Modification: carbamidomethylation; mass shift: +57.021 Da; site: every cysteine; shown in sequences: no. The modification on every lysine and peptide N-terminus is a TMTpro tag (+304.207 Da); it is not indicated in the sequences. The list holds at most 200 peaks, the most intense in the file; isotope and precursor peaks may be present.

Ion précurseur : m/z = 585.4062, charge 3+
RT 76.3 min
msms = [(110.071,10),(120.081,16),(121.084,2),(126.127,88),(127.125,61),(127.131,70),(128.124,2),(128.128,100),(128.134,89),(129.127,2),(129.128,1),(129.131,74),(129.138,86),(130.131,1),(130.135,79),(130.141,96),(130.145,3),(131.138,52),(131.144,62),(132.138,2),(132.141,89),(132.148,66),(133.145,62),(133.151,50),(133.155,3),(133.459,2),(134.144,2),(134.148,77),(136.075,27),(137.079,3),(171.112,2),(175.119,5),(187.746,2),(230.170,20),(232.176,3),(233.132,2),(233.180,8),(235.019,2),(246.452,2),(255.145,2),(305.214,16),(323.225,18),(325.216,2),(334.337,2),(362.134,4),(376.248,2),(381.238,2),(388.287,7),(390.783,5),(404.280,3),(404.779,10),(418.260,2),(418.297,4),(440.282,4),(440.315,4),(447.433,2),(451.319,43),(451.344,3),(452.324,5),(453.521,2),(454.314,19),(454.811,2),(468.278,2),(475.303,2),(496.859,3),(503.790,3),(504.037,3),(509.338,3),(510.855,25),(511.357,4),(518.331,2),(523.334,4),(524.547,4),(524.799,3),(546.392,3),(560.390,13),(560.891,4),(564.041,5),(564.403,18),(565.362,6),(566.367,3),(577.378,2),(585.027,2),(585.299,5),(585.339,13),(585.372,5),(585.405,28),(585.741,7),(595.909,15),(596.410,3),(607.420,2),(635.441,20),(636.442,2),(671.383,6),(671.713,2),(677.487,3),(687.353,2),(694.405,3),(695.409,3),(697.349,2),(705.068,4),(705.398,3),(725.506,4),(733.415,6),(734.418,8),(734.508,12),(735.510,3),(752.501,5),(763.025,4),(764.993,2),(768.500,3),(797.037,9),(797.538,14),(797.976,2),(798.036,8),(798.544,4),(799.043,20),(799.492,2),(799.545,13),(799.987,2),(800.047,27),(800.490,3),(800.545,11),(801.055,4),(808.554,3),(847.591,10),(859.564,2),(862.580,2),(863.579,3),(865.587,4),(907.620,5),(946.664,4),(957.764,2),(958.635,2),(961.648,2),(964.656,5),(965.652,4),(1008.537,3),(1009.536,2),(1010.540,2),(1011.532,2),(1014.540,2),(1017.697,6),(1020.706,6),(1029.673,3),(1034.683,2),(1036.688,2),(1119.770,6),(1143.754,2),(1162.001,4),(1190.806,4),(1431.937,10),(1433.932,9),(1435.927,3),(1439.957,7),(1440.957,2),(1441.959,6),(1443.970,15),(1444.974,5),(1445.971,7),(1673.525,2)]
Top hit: KAVLVALK
Probability correct: 0.99
Formula: C64[13C]21H151N13[15N]6O18; Calculated monoisotopic mass: 1753.2011 Da; Precursor error: -2.5 ppm; Share of listed intensity explained: 74%; Cleavages seen: 7 of 7; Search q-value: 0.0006; From protein: Valine--tRNA ligase (VARS1, P26640); Observed mass: 1753.197 Da; Order taken from the database: none
Ions assigned: reporter (126.127), reporter (127.125), reporter (127.131), reporter (128.124), reporter (128.128), reporter (128.134), reporter (129.127), reporter (129.128), reporter (129.131), reporter (129.138), reporter (130.131), reporter (130.135), reporter (130.141), reporter (130.145), reporter (131.138), reporter (131.144), reporter (132.138), reporter (132.141), reporter (132.148), reporter (133.145), reporter (133.151), reporter (133.155), reporter (134.144), reporter (134.148), cleaved tag (305.214), b2(2+) (404.779), y1 (451.319), y1 isotope (452.324), b3(2+) (454.314), b4(2+) (510.855), b4(2+) isotope (511.357), y2-18 (546.392), b5(2+) (560.390), b5(2+) isotope (560.891), y2 (564.403), precursor(3+) (585.405), precursor(3+) isotope (585.741), b6(2+) (595.909), b6(2+) isotope (596.410), y3 (635.441), y3 isotope (636.442), y4 (734.508), y4 isotope (735.510), b2 (808.554), y5 (847.591), b3 (907.620), y6 (946.664), y7 (1017.697), b4 (1020.706), b5 (1119.770), b6 (1190.806)

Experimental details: Organism of origin: Homo sapiens. Protease: trypsin. The instrument was Orbitrap Exploris 480, and the fragmentation method was HCD.